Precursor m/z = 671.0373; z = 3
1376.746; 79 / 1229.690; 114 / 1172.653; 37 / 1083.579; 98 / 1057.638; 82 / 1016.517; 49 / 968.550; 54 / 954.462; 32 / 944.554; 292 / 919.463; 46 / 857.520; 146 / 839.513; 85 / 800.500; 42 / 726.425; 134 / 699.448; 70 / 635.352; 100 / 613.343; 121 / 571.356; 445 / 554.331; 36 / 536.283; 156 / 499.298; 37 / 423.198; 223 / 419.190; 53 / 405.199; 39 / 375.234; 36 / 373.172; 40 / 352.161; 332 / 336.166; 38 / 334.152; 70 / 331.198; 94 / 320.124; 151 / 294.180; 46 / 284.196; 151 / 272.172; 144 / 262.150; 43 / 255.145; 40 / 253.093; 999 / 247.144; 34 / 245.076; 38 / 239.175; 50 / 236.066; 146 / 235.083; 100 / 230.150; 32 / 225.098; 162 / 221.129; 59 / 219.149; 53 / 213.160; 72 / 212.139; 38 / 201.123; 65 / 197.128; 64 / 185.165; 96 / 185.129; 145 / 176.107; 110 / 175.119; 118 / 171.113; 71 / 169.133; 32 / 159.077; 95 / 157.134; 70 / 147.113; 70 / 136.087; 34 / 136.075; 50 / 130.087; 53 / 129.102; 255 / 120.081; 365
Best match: DHVALVFGDISGTKPVLSR - 0.99
Calculated mass: 2010.0898 Da
Matched intensity: 73%
Backbone bonds with an ion: 16 of 18
Protein: GTP cyclohydrolase-2 (ribA, B4EW08)
Location: 31-49
Order not shown by the fragments: D1-H2, P15-V16
Peak labels:
175.119,y1+
262.150,y2+
375.234,y3+
571.356,y5+
699.448,y6+
800.500,y7+
857.520,y8+
944.554,y9+
1057.638,y10+
1172.653,y11+
1229.690,y12+
1376.746,y13+
253.093,b2+
352.161,b3+
423.198,b4+
536.283,b5+
635.352,b6+
954.462,b9+
554.331,y5-NH3+
839.513,y8-H2O+
235.083,b2-H2O+
334.152,b3-H2O+
225.098,a2+
157.134,internal AL-CO
169.133,internal PV-CO
171.113,internal VA
185.129,internal AL
185.165,internal LV-CO
197.128,internal PV
201.123,internal IS
212.139,internal TK-H2O
213.160,internal LV
219.149,internal VF-CO
230.150,internal TK
247.144,internal VF
284.196,internal VAL
320.124,internal FGD
419.190,internal VFGD
120.081,immonium F
Looks chimeric with: TGVDELLNQVPR, charge 2, m/z 670.86; its peaks: b2+ 159.077, y2+ 272.172, b4+ 373.172, y4+ 499.298, y5+ 613.343, y6+ 726.425, y8+ 968.550, y9+ 1083.579

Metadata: Species listed for the study: Candida albicans and Proteus mirabilis HI4320. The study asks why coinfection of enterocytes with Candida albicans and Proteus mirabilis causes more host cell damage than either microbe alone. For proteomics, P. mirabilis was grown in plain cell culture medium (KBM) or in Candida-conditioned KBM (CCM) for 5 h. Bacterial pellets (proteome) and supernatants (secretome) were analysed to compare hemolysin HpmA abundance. Conditions of this sample: strain: HI4320; medium: KBM cell culture medium; treatment: none (unconditioned medium); time: 5 h. Proteolysis was carried out with trypsin. Instrument = Q Exactive HF.